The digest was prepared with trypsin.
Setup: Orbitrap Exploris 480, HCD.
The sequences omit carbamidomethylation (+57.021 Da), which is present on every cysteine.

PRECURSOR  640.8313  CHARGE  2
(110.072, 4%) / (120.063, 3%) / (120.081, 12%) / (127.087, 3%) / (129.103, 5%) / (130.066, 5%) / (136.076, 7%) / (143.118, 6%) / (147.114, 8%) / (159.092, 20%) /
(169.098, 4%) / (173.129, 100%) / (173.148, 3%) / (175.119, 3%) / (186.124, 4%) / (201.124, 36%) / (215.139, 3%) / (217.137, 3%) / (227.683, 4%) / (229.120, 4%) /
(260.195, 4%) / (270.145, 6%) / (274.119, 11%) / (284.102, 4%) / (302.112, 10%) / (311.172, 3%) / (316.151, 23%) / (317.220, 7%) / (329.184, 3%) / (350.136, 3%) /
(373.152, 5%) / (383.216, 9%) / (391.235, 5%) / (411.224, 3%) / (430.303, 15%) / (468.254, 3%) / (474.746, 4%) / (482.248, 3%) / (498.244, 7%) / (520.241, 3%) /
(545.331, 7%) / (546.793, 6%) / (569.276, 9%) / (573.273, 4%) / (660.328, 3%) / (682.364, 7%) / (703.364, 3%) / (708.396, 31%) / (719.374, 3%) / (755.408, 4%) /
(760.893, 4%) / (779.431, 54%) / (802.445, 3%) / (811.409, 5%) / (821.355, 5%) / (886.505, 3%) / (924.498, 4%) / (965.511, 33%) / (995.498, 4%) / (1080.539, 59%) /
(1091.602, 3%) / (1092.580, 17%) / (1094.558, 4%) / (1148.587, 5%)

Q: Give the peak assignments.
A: a2 = 173.129 | y9 = 1080.539 | y7 = 779.431 | b2 = 201.124 | y8 = 965.511 | y6 = 708.396 | b3 = 316.151 | immonium W = 159.092 | y4 = 430.303 | int. DW-CO = 274.119 | int. DW = 302.112 | y1 = 147.114 | y3 = 317.220 | y5 = 545.331 | immonium Y = 136.076 | y1-H2O = 129.103 | int. DWA = 373.152 | int. LD = 229.120 | b5 = 573.273 | y2 = 260.195 | y8-NH3²⁺ = 474.746 | int. AYD = 350.136

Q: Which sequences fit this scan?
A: SLDWAYDLGIK (almost certain)

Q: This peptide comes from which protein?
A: Mast cell carboxypeptidase A (CPA3, P15088), residues 362 to 372.